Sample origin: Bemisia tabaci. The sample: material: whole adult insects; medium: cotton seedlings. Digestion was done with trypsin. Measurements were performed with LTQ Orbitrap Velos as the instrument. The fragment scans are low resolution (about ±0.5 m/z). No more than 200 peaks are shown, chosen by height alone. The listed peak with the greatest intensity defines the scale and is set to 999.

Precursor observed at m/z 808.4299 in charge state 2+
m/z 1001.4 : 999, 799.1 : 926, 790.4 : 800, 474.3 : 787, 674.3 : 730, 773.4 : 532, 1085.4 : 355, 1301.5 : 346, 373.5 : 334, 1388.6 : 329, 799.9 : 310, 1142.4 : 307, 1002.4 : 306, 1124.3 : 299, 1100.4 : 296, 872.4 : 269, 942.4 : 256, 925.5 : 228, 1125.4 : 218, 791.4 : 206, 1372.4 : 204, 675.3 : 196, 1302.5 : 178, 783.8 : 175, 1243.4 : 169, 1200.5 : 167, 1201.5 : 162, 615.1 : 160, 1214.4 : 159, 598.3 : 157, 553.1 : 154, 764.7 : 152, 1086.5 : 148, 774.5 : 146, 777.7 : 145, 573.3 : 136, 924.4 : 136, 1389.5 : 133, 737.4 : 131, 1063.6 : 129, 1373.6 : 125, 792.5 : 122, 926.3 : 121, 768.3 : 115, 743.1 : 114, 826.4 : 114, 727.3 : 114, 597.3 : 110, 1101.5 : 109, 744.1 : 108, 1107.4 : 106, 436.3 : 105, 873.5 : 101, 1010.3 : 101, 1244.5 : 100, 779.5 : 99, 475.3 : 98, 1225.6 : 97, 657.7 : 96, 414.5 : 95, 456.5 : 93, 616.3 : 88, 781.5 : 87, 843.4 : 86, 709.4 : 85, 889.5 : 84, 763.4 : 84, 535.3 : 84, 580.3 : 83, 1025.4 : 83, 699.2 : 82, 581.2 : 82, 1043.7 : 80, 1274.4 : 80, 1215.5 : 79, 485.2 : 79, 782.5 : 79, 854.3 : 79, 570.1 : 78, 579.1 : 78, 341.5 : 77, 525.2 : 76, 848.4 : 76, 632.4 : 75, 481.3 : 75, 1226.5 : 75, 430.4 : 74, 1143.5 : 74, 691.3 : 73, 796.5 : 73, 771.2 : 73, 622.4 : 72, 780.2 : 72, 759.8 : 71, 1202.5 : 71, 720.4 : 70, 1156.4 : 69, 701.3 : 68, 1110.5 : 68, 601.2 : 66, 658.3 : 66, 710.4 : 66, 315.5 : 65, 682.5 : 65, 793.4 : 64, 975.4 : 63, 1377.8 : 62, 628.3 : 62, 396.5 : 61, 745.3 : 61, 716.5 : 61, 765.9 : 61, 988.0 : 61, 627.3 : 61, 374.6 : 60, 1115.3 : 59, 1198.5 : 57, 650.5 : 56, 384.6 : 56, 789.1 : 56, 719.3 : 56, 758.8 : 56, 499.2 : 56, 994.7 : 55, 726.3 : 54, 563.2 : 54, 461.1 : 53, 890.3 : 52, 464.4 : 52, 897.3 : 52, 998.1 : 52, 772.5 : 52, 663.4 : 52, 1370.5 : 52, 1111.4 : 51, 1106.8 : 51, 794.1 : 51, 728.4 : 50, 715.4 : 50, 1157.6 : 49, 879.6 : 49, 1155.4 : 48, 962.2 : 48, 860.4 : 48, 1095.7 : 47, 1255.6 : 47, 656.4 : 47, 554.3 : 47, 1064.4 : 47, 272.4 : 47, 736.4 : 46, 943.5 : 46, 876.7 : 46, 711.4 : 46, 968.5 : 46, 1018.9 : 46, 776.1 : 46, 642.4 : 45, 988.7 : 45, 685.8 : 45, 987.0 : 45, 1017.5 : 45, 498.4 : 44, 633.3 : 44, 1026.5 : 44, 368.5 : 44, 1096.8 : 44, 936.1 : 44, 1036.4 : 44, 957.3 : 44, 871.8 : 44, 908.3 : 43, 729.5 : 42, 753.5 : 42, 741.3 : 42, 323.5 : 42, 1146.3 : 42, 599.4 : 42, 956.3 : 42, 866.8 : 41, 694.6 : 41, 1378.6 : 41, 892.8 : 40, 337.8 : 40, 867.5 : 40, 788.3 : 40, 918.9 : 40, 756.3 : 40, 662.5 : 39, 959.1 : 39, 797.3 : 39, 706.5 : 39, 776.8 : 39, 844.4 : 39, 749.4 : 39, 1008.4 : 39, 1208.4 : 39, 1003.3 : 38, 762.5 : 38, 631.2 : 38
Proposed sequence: LNSSNVEVVTVTPEK (confidence 99%)
Mods: none | Molecular formula: C69H118N18O26 | Theoretical neutral mass: 1614.8465 Da | Error: -0.8 ppm | Explained intensity: 39% | Bond coverage: 11 of 14 | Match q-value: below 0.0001 | Measured neutral mass: 1614.845 Da | Order not shown by the fragments: L1-N2, P13-K15
Labelled peaks: 474.3 (y4), 573.3 (y5), 674.3 (y6), 773.4 (y7), 872.4 (y8), 1001.4 (y9), 1100.4 (y10), 1214.4 (y11), 1301.5 (y12), 1388.6 (y13), 615.1 (b6), 843.4 (b8), 942.4 (b9), 1142.4 (b11), 1243.4 (b12), 598.3 (b6-NH3), 726.3 (b7-H2O), 924.4 (b9-H2O), 1025.4 (b10-H2O), 1225.6 (b12-H2O), 799.1 (precursor-H2O++), 475.3 (y4 isotope), 599.4 (b6-NH3 isotope), 675.3 (y6 isotope), 774.5 (y7 isotope), 844.4 (b8 isotope), 873.5 (y8 isotope), 943.5 (b9 isotope), 1002.4 (y9 isotope), 1101.5 (y10 isotope), 1143.5 (b11 isotope), 1215.5 (y11 isotope), 1244.5 (b12 isotope), 1302.5 (y12 isotope), 1389.5 (y13 isotope)